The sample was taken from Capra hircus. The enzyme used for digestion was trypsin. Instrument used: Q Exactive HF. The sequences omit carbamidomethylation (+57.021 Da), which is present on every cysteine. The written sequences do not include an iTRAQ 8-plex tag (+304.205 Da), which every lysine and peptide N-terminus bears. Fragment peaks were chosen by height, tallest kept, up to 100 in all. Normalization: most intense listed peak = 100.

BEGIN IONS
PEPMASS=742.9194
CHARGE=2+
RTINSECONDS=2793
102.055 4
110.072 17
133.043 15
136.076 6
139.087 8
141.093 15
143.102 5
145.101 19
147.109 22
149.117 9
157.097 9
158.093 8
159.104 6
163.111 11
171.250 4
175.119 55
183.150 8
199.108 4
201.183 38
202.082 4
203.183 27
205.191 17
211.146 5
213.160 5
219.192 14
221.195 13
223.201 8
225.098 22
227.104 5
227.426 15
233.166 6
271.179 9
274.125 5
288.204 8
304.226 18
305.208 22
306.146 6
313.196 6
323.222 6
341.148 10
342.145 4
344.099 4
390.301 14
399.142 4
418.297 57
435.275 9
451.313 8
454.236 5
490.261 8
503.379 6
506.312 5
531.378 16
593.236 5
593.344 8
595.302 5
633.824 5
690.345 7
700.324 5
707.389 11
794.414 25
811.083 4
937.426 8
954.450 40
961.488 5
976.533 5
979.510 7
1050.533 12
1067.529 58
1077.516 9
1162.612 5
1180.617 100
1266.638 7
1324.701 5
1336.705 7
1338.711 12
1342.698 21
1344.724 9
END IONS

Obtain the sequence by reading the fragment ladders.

For the precursor at m/z 742.9194 in charge state 2+, the neutral mass is 1483.824 Da.

The y series goes from the C-terminus, and its starting value is water plus a proton (19.018):
y1 175.119: +156.101 = R
y2 288.204: +113.085 = L/I
y3 435.275: +147.071 = F
y4 506.312: +71.037 = A
y5 593.344: +87.032 = S
y6 707.389: +114.045 = N
y7 794.414: +87.025 = S
y8 954.450: +160.036 = C(+57.02)
y9 1067.529: +113.079 = L/I
Delta (MH+ - last y): 417.30 = L/I with the terminal +304.21

The b ladder begins at 1.007 (a proton) and is read from the N-terminus:
b1 418.297: +417.290 = L/I with the terminal +304.21
b2 531.378: +113.081 = L/I
b? 979.510: +448.132 = a gap of unknown composition

The matched sequence, LLCSNSAFLR, has a theoretical mass of 1483.812 Da. The ladders do not distinguish L from I.

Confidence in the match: 0.90
Peak identities: 133.04: imm. C(cam), 158.09: y1-NH3, 175.12: y1, 202.08: internal SN, 271.18: y2-NH3, 288.20: y2, 306.15: internal SAF, 390.30: a1, 418.30: b1, 435.28: y3, 503.38: a2, 506.31: y4, 531.38: b2, 593.34: y5, 690.35: y6-NH3, 707.39: y6, 794.41: y7, 937.43: y8-NH3, 954.45: y8, 979.51: b6, 1067.53: y9, 1180.62: b8-NH3